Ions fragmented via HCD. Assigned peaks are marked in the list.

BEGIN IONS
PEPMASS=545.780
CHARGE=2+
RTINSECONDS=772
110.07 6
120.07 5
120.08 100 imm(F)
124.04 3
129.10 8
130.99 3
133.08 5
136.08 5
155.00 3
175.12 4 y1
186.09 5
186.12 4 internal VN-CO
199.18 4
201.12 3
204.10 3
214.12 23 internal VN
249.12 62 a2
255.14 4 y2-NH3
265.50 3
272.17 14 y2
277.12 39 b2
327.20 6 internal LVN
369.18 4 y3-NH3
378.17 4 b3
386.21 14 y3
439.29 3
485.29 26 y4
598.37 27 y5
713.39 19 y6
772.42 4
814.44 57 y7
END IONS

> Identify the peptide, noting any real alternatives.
{"FETDLVNPR": "99%"}

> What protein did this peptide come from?
Nidogen-1 (NID1, P14543), residues 1059 to 1067.

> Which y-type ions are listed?
y1, y2, y3, y4, y5, y6 and y7.

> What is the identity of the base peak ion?
m/z 120.08 = imm(F); the immonium ion of phenylalanine.

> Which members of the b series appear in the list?
b2 and b3.